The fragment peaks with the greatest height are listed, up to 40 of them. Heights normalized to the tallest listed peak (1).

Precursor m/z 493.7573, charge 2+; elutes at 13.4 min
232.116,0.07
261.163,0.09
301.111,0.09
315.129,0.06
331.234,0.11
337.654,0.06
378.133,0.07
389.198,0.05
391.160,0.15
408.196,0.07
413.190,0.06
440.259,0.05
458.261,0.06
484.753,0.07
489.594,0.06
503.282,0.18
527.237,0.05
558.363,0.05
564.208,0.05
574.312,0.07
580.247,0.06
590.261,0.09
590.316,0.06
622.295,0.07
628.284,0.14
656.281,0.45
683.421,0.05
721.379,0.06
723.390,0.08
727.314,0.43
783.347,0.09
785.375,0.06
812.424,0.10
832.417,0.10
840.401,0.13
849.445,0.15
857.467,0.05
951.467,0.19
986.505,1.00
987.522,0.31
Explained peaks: y3+ = 331.23, y5+ = 574.31, y6+ = 721.38, y7+ = 849.45, b3+ = 413.19, b4+ = 527.24, b5+ = 656.28, b6+ = 727.31, b7+ = 840.40, y7-NH3+ = 832.42, a5+ = 628.28, p-H2O++ = 484.75, p+ = 986.51, int(NEA) = 315.13, int(FNE) = 391.16
Sequences that fit: {"HQFNEALK": "99%"}
Precursor mass error: +1.9 ppm
Matched intensity: 58%
Bonds covered: 7 of 7
Source protein: Sec-independent protein translocase protein TatB (tatB, Q57DM4)
Residues: 58-65
Measured neutral mass: 985.500 Da

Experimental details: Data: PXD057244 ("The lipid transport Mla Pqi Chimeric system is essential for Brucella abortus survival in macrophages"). The sample was prepared from Brucella abortus. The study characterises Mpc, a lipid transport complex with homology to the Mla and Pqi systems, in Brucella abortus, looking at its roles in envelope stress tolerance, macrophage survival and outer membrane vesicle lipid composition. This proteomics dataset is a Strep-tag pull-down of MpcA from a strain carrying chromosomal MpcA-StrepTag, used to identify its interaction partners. Recorded for this sample: material: cell lysate; extract: Strep-tag affinity pull-down of MpcA (MagStrep XT beads). Proteins were proteolysed with trypsin. Note that the instrument was timsTOF Pro.